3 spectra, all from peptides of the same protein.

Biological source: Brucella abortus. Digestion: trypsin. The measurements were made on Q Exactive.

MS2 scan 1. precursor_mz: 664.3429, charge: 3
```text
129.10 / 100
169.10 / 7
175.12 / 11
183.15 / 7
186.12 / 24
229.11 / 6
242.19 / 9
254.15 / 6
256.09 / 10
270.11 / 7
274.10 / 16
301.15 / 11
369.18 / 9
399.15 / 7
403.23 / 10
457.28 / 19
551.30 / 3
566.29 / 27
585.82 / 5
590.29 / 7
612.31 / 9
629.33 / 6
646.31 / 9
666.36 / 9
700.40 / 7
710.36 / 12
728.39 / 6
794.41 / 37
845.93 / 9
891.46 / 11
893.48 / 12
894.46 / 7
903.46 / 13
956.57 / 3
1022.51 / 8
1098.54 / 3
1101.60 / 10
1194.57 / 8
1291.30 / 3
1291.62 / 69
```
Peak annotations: y11 at 1291.62 | y6 at 794.41 | y4 at 566.29 | b2 at 186.12 | internal DGT at 274.10 | y16(2+) at 903.46 | y12(2+) at 710.36 | y7 at 893.48 | b3 at 301.15 | y1 at 175.12 | y3 at 403.23 | internal DGT-18 at 256.09 | y15(2+) at 845.93 | internal LK at 242.19 | y11(2+) at 646.31 | y10 at 1194.57 | y8 at 1022.51 | internal PGD at 270.11 | internal PGDE at 399.15 | b7 at 700.40 | y16-18(2+) at 894.46 | b2-17 at 169.10 | b11 at 1098.54
Candidate: GKDGTLKPGDEVEVYVER [0.99]

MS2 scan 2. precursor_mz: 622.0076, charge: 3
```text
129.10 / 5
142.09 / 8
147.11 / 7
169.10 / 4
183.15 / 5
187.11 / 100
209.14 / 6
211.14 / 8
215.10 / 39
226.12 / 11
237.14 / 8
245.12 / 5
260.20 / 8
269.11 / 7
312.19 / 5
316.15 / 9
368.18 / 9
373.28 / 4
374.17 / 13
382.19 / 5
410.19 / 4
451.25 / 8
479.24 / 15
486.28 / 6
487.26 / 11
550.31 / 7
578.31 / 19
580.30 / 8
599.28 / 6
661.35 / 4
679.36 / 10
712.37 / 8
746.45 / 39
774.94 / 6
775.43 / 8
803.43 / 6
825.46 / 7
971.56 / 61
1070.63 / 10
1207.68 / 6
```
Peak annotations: a2 at 187.11 | y8 at 971.56 | b2 at 215.10 | y6 at 746.45 | internal PLMHV at 578.31 | internal PLMH at 479.24 | internal PFE at 374.17 | internal PQ at 226.12 | internal PFEI at 487.26 | y9 at 1070.63 | internal MHV at 368.18 | b3 at 316.15 | internal HV at 237.14 | internal PL at 211.14 | y2 at 260.20 | internal PQPFEI at 712.37 | y1 at 147.11 | y14(2+) at 825.46 | internal MH at 269.11 | y8(2+) at 486.28 | y13(2+) at 774.94 | internal HV-28 at 209.14 | internal PQPFE at 599.28 | y10 at 1207.68 | y1-18 at 129.10 | internal PL-28 at 183.15 | internal LMH at 382.19 | internal TPL at 312.19 | y11-17(2+) at 661.35 | y3 at 373.28
Candidate: DVTPLMHVPQPFEILK [0.99]

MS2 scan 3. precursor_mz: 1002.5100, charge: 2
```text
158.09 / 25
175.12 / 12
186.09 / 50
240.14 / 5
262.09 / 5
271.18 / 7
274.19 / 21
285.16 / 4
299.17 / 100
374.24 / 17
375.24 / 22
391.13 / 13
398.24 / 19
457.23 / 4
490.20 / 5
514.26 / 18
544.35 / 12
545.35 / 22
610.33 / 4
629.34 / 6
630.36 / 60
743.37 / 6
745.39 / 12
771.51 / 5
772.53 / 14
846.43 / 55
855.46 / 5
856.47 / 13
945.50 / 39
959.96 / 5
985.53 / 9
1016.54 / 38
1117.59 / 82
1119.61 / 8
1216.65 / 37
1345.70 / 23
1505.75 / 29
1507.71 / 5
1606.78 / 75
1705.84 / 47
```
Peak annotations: b3 at 299.17 | y11 at 1117.59 | y15 at 1606.78 | y6 at 630.36 | y8 at 846.43 | b2 at 186.09 | y16 at 1705.84 | y9 at 945.50 | y10 at 1016.54 | y12 at 1216.65 | a2 at 158.09 | y13 at 1345.70 | y2 at 274.19 | b4 at 398.24 | internal TC[Carbamidomethyl]E at 391.13 | y1 at 175.12 | y7 at 745.39 | a3 at 271.18 | internal VTC[Carbamidomethyl]E at 490.20 | internal TC[Carbamidomethyl] at 262.09
Candidate: NAIVTC[Carbamidomethyl]EVTAVTDGGLEVR [0.99]

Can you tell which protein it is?
30S ribosomal protein S1 (rpsA, Q57FY6).

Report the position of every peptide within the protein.
GKDGTLKPGDEVEVYVER (63-80), DVTPLMHVPQPFEILK (149-164), NAIVTCEVTAVTDGGLEVR (459-477).

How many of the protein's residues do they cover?
9% of the sequence (53 out of 566 residues).